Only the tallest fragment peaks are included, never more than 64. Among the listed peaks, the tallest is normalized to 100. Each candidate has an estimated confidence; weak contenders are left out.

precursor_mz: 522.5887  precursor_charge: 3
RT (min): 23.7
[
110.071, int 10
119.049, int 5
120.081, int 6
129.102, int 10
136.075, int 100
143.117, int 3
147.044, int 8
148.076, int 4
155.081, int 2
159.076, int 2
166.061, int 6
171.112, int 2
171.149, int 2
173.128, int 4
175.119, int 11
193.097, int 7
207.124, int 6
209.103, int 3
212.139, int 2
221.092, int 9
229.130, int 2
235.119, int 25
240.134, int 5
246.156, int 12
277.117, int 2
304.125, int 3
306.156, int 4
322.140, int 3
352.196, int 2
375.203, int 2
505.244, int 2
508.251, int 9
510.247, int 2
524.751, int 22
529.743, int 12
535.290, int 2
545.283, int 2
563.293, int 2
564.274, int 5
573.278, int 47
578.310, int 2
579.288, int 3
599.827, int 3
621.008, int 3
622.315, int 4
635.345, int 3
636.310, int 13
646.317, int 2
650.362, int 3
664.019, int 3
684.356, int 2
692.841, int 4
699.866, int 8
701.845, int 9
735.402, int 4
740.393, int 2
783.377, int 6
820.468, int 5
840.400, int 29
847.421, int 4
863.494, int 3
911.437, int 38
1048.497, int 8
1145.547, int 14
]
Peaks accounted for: 175.12 [y1 +R]; 508.25 [y4 +GFE]; 579.29 [y5 +A]; 636.31 [y6 +G]; 840.40 [y8 +GF]; 911.44 [y9 +A]; 1048.50 [y10 +H]; 524.75 [y10++]; 1145.55 [y11 +P]; 573.28 [y11++]; 701.85 [y14++ +GTV]; 221.09 [b2 +YG]; 322.14 [b3 +T]; 783.38 [b8]; 564.27 [y11-H2O++]; 692.84 [y14-H2O++]; 304.13 [b3-H2O]; 193.10 [a2]; 159.08 [int. GT]; 207.12 [int. PH-CO]; 209.10 [int. HA]; 235.12 [int. PH]; 277.12 [int. FE]; 306.16 [int. PHA]; 510.25 [int. PHAGF]; 110.07 [immonium H]; 120.08 [immonium F]; 136.08 [immonium Y]
Peptide candidates:
1. YGTVPHAGFGAGFER - 0.99
Elemental formula: C72H100N20O20
Mass error: +1.3 ppm
Matched intensity: 74%
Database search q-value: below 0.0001
Organism: Akkermansia muciniphila
Neutral mass: 1564.744 Da

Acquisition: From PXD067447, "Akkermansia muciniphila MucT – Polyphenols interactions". Sample from Akkermansia muciniphila ATCC BAA-835. Conditions of this sample: strain: MucT (ATCC BAA-835); material: cells; medium: basal medium; treatment: vehicle control; time: 21 h. Protease for the digest: trypsin. Mass spectrometer: Orbitrap Exploris 480. Fragmentation method: HCD.